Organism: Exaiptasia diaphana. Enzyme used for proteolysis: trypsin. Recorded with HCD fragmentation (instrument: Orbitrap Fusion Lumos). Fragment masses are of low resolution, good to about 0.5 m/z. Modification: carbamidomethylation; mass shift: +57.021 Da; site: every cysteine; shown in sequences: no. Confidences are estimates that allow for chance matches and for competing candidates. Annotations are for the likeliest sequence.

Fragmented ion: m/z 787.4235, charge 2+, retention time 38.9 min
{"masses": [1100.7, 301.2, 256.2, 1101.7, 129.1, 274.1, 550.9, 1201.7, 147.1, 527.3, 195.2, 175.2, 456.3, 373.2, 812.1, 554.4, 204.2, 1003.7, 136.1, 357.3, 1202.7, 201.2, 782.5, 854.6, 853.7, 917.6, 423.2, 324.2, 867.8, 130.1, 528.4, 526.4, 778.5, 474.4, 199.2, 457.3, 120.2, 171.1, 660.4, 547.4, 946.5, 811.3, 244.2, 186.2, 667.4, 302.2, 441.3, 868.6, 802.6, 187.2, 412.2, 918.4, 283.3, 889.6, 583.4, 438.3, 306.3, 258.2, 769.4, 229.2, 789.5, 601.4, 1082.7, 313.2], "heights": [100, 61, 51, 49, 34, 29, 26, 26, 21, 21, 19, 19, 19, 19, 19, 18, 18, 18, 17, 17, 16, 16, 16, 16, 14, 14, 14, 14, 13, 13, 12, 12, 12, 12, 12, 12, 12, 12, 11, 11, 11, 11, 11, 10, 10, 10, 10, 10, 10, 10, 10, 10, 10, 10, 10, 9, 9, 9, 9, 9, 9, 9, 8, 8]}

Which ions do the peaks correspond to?
y5 = 547.4, y6 = 660.4, y8 = 889.6, y9 = 946.5, y10 = 1003.7, y11 = 1100.7, y11²⁺ = 550.9, y12 = 1201.7, y12²⁺ = 601.4, b2 = 175.2, b3 = 274.1, b4 = 373.2, b5 = 474.4, y1-H2O = 129.1, y3-H2O = 301.2, y11-H2O = 1082.7, b3-H2O = 256.2, b5-H2O = 456.3, b8-H2O = 667.4, a2 or y1 = 147.1, prec-H2O²⁺ = 778.5, y11+i = 1101.7, y12+i = 1202.7

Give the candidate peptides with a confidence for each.
SSVVTPGGTQIIDATK - 99%

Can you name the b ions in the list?
b2, b3, b4 and b5.